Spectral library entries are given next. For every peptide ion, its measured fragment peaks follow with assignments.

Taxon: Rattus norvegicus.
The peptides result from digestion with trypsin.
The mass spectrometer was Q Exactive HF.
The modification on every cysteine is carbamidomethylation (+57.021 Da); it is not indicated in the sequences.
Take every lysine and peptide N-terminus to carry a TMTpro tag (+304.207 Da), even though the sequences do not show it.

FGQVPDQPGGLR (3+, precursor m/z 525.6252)
110.07 29
114.10 6
120.08 23 immonium F
136.08 14
175.12 19 y1
185.09 8 int(PD-CO)
199.11 11
213.09 14 int(PD)
227.10 16
230.11 6
230.17 8
233.18 4
263.10 6
288.20 7 y2
305.18 5
305.21 17 tag ion
323.23 19
325.19 5 int(QVP)
340.19 6
341.15 11 int(PDQ)
348.26 4
362.24 7
388.29 5
402.25 8 y4
414.25 19
418.30 4
420.22 8 y8++
440.28 6
451.32 31
452.28 22 b1
463.28 10
482.27 9 y5-NH3
491.28 50
499.30 48 y5
503.32 7
509.30 25 b2
562.35 6
576.37 16
597.43 4
604.36 16
605.37 26
609.37 24 a3
610.33 12 y6-NH3
627.36 48 y6
636.36 10
637.36 100 b3
640.41 6
641.42 14
687.40 13
705.41 16
706.34 8
706.41 18
708.44 10 a4
735.38 11
736.43 18 b4
742.38 26 y7
771.46 6
794.44 6
822.41 4 y8-NH3
823.52 13
839.44 92 y8
864.42 6
867.51 17
933.51 5
Estimated probability: 0.99

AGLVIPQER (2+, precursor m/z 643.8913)
110.07 4
115.09 1
120.08 2
158.09 1 y1-NH3
175.12 8 y1
226.12 3
230.17 3
233.18 1
276.17 1
305.21 4 tag ion
323.23 3
348.26 3 a1
355.16 2
376.25 4 b1
433.27 4 b2
451.32 2
452.28 1
469.24 1
495.22 2
512.25 8 y4-NH3
518.36 1 a3
529.27 8 y4
546.36 6 b3
598.37 1
602.39 2
625.33 1 y5-NH3
741.42 3 y6
758.51 9 b5
911.53 2 y8
912.53 5
983.57 2
1055.61 3
1057.61 4
1109.62 4
1113.63 7
1126.64 40
1131.66 100
1156.64 6
1160.65 3
1287.78 67
Estimated probability: 0.99

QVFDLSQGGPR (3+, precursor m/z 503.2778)
110.07 3
112.09 2 immonium R-NH3
115.09 2
120.08 100 immonium F
140.08 2
158.09 2 y1-NH3
173.13 2 int(LS-CO)
175.12 5 y1
181.06 1
183.11 2 int(LS-H2O)
201.12 10 int(LS)
203.14 3
212.14 3
215.11 2
216.10 4 int(SQ)
217.14 4
219.15 3
229.12 2 int(DL)
230.17 3
235.11 2 int(FD-CO)
248.63 3
255.15 14 y2-NH3
263.10 16 int(FD)
272.17 3 y2
298.14 1
305.21 7 tag ion
312.17 7 y3-NH3
322.24 6
329.19 6 y3
362.17 2 int(VFD)
369.19 10 y4-NH3
386.21 39 y4
404.28 2
405.28 9 a1
432.27 5
433.27 99 b1
440.28 2
451.32 3
496.26 3
497.25 12 y5-NH3
514.27 28 y5
515.31 5 b2-NH3
531.34 3
532.34 78 b2
537.24 2
566.27 2
583.29 2 y6-H2O
584.28 7 y6-NH3
601.30 73 y6
651.42 3 a3
662.38 2 b3-NH3
679.41 10 b3
696.38 2 y7-H2O
708.33 2
714.39 34 y7
777.41 1 b4-NH3
793.44 2
794.44 78 b4
811.40 4 y8-H2O
812.39 4 y8-NH3
829.42 52 y8
907.52 2 b5
958.47 2 y9-H2O
976.48 12 y9
Estimated probability: 0.99